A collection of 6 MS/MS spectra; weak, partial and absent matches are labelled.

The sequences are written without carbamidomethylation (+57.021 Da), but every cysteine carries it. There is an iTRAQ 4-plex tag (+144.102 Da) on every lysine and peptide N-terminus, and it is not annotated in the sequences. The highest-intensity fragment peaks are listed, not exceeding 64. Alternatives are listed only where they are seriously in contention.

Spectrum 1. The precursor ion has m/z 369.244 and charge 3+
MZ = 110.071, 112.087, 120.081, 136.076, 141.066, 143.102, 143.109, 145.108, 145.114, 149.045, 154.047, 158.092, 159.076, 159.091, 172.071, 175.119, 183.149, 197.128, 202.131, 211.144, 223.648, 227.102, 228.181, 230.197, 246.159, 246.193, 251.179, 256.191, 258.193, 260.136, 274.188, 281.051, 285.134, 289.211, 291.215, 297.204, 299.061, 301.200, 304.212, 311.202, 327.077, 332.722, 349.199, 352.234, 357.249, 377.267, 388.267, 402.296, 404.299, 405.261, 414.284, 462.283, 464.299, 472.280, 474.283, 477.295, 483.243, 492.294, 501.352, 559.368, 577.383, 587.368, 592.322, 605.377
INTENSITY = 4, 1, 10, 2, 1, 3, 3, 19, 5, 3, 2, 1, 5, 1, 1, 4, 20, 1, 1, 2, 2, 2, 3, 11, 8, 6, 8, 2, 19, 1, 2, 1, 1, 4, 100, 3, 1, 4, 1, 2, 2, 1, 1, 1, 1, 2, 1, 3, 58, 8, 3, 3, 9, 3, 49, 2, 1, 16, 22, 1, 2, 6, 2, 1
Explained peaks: [(291.215, "y1"), (388.267, "y2"), (501.352, "y3"), (251.179, "y3(2+)"), (258.193, "b1"), (492.294, "b3"), (605.377, "b4"), (274.188, "y1-17"), (474.283, "b3-18"), (587.368, "b4-18"), (230.197, "a1"), (464.299, "a3"), (577.383, "a4"), (183.149, "int. LP-28"), (211.144, "int. LP"), (120.081, "F immonium"), (145.108, "cleaved tag")]
ID: LSFILPK [moderate, 80%]; none of these [very low, 20%]

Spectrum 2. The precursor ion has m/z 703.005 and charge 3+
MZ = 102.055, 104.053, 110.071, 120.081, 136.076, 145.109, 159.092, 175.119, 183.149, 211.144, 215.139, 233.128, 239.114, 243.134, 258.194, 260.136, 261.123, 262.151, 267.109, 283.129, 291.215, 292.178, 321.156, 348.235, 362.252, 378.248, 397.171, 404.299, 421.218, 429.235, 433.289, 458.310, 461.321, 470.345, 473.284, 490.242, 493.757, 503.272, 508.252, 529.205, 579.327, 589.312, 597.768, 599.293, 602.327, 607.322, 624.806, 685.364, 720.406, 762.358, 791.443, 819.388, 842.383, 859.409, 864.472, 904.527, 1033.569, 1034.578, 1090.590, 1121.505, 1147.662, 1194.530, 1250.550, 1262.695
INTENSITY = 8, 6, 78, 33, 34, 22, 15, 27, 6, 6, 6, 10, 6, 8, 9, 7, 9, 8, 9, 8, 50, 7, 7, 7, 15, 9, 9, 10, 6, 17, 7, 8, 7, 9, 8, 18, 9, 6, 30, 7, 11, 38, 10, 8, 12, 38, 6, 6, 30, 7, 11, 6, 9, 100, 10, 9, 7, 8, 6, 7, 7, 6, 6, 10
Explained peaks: [(175.119, "y1"), (599.293, "y4"), (762.358, "y5"), (859.409, "y6"), (1121.505, "y8"), (1250.550, "y9"), (292.178, "b1"), (421.218, "b2"), (508.252, "b3"), (607.322, "b4"), (720.406, "b5"), (429.235, "b6(2+)"), (493.757, "b7(2+)"), (624.806, "b9(2+)"), (321.156, "y2-17"), (842.383, "y6-17"), (490.242, "b3-18"), (589.312, "b4-18"), (819.388, "b12-18(2+)"), (579.327, "a4"), (233.128, "int. PY-28"), (239.114, "int. HE-28"), (261.123, "int. PY"), (267.109, "int. HE"), (529.205, "int. HEFD"), (102.055, "E immonium"), (110.071, "H immonium"), (120.081, "F immonium"), (136.076, "Y immonium"), (145.109, "cleaved tag")]
ID: FESVIHEFDPYFNYR [very high, 99%]

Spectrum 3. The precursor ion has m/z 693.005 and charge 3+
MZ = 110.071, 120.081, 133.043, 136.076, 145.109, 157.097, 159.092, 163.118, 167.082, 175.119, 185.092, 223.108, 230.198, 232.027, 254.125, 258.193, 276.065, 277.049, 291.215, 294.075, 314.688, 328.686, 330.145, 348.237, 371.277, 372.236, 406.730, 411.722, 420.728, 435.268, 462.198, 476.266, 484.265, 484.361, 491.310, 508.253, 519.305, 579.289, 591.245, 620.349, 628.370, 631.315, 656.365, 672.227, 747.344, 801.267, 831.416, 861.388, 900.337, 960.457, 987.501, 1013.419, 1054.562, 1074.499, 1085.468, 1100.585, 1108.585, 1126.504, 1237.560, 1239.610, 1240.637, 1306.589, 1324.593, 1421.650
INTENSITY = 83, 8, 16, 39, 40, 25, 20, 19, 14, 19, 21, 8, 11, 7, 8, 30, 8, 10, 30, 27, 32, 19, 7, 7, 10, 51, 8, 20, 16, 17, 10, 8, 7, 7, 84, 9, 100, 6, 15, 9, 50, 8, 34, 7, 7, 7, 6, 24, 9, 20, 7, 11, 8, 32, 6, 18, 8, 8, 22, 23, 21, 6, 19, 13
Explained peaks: [(294.075, "y2"), (591.245, "y5"), (747.344, "y6"), (861.388, "y7"), (960.457, "y8"), (1074.499, "y9"), (1237.560, "y10"), (1324.593, "y11"), (1421.650, "y12"), (258.193, "b1"), (372.236, "b2"), (519.305, "b3"), (656.365, "b4"), (328.686, "b4(2+)"), (420.728, "b6(2+)"), (276.065, "y2-18"), (1306.589, "y11-18"), (411.722, "b6-18(2+)"), (230.198, "a1"), (491.310, "a3"), (628.370, "a4"), (157.097, "int. PS-28"), (167.082, "int. PS-18"), (185.092, "int. PS"), (462.198, "int. PSYN"), (484.265, "int. NVNR"), (110.071, "H immonium"), (120.081, "F immonium"), (133.043, "C(cam) immonium"), (136.076, "Y immonium"), (145.109, "cleaved tag")]
ID: LNFHPSYNVNRPSICD [very high, 99%]

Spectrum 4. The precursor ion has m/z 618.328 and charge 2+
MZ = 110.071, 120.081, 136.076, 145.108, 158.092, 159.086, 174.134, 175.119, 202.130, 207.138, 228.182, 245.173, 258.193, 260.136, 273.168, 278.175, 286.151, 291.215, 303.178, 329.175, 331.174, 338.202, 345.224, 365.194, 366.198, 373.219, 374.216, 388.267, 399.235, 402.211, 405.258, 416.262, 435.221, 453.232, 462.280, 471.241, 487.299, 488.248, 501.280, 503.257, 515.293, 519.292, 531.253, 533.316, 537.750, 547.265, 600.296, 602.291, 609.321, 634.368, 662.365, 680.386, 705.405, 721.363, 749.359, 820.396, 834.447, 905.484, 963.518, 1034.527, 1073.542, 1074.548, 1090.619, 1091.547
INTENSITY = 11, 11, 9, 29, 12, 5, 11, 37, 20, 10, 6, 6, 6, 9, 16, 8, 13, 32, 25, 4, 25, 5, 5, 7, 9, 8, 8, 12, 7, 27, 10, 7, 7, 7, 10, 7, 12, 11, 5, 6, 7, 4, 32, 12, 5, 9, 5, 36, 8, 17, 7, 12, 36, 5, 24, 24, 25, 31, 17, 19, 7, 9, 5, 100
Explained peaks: [(175.119, "y1"), (303.178, "y3"), (416.262, "y4"), (487.299, "y5"), (634.368, "y6"), (705.405, "y7"), (834.447, "y8"), (905.484, "y9"), (1034.527, "y10"), (202.130, "b1"), (331.174, "b2"), (402.211, "b3"), (531.253, "b4"), (602.291, "b5"), (749.359, "b6"), (820.396, "b7"), (158.092, "y1-17"), (286.151, "y3-17"), (399.235, "y4-17"), (174.134, "a1"), (374.216, "a3"), (503.257, "a4"), (721.363, "a6"), (609.321, "p-18(2+)"), (120.081, "F immonium"), (145.108, "cleaved tag")]
ID: GEAEAFAIGAR [very high, 99%]

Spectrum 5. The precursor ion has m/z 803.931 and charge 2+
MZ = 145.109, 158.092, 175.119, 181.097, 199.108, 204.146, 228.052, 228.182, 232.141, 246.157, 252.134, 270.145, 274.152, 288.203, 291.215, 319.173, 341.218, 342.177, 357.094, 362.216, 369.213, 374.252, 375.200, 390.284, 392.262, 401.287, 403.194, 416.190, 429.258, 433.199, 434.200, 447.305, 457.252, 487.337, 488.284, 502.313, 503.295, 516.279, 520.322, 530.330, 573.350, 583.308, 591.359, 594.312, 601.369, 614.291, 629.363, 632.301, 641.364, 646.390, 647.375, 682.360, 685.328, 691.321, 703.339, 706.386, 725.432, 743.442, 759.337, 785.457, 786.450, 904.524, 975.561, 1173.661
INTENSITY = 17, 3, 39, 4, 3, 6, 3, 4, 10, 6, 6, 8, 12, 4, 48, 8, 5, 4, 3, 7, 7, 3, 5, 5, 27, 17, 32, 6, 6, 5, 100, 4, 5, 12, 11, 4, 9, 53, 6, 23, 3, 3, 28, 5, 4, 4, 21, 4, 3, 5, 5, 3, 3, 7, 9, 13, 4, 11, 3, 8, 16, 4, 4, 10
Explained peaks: [(291.215, "y1"), (392.262, "y2"), (520.322, "y3"), (591.359, "y4"), (706.386, "y5"), (904.524, "y7"), (975.561, "y8"), (488.284, "y8(2+)"), (1173.661, "y10"), (232.141, "b1"), (319.173, "b2"), (434.200, "b3"), (632.301, "b5"), (703.339, "b6"), (374.252, "y2-18"), (502.313, "y3-18"), (503.295, "y3-17"), (573.350, "y4-18"), (416.190, "b3-18"), (614.291, "b5-18"), (685.328, "b6-18"), (204.146, "a1"), (181.097, "int. PT-18"), (199.108, "int. PT"), (252.134, "int. PTA-18"), (270.145, "int. PTA"), (369.213, "int. PTAV"), (583.308, "int. PTAVVD"), (145.109, "cleaved tag")]
ID: SSDPTAVVDAQTK [very high, 99%]

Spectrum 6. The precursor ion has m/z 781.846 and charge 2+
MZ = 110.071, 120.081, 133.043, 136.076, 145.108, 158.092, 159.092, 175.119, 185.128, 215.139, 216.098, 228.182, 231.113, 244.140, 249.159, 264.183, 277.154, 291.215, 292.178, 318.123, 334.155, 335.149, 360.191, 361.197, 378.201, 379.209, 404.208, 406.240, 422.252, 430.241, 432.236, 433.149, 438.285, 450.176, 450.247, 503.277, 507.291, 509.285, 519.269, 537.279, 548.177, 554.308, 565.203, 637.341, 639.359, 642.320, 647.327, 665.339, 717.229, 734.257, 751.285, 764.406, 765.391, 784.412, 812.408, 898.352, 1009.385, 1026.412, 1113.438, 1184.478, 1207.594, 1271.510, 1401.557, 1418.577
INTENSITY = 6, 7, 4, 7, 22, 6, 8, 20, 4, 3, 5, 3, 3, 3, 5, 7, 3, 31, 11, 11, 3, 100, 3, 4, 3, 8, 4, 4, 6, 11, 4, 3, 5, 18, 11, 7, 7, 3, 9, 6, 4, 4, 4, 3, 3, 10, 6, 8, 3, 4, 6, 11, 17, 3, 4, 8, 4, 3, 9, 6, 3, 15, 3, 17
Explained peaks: [(175.119, "y1"), (335.149, "y2"), (450.176, "y3"), (565.203, "y4"), (751.285, "y5"), (898.352, "y6"), (1026.412, "y7"), (1113.438, "y8"), (1184.478, "y9"), (1271.510, "y10"), (292.178, "b1"), (379.209, "b2"), (450.247, "b3"), (537.279, "b4"), (665.339, "b5"), (812.408, "b6"), (158.092, "y1-17"), (318.123, "y2-17"), (433.149, "y3-17"), (548.177, "y4-17"), (734.257, "y5-17"), (1009.385, "y7-17"), (361.197, "b2-18"), (432.236, "b3-18"), (519.269, "b4-18"), (647.327, "b5-18"), (264.183, "a1"), (422.252, "a3"), (509.285, "a4"), (637.341, "a5"), (784.412, "a6"), (216.098, "int. SQ"), (334.155, "int. FW"), (120.081, "F immonium"), (133.043, "C(cam) immonium"), (159.092, "W immonium"), (145.108, "cleaved tag")]
ID: FSASQFWDDCR [very high, 99%]

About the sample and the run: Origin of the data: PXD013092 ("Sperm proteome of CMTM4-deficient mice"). Organism: Mus musculus. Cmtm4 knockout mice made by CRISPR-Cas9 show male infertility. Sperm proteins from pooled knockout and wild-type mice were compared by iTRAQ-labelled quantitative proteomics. Sample details: material: sperm; itraq mix: Cmtm4 knockout and wild type. The protease used was trypsin. Instrument for these spectra: Q Exactive.